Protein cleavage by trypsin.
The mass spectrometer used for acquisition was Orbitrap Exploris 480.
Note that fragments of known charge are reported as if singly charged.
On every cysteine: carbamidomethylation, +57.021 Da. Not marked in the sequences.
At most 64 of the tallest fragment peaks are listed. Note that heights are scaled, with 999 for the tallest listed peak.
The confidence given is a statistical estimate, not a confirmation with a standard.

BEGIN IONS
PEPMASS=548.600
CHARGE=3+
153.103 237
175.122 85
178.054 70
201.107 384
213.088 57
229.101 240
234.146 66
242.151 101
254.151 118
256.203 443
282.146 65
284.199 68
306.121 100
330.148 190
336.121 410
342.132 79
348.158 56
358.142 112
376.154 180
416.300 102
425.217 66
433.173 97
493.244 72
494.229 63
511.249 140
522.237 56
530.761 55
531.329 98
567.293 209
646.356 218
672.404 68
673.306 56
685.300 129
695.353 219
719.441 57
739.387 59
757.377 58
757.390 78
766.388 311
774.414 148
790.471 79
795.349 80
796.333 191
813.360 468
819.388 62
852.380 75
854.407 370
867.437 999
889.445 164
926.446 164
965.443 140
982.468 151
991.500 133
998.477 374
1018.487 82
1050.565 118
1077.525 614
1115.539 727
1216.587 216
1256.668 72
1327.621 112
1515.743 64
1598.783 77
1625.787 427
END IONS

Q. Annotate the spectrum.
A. 416.300 = y(3), 531.329 = y(4), 646.356 = y(5), 774.414 = y(6), 889.445 = y(7), 1018.487 = y(8), 1115.539 = y(9), 1216.587 = y(10), 1515.743 = y(13), 757.390 = y(6)-NH3, 1327.621 = y(11)-H2O, 282.146 = b(3)-NH3, 511.249 = b(5)-H2O, 852.380 = b(8)-H2O, 342.132 = internal-PED

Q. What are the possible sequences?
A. QGIETPEDQN(deam)DLRK
Conf.: 0.99

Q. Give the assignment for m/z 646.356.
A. At m/z 646.356 the ion is y(5), which denotes the last 5 residues (NDLRK), charge 1+.

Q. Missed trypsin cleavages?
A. Total missed: 1 (after R13).

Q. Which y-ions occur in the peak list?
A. y3, y4, y5, y6, y7, y8, y9, y10 and y13.

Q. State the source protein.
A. Splicing factor 1 (SF1, Q15637), residues 228 to 241.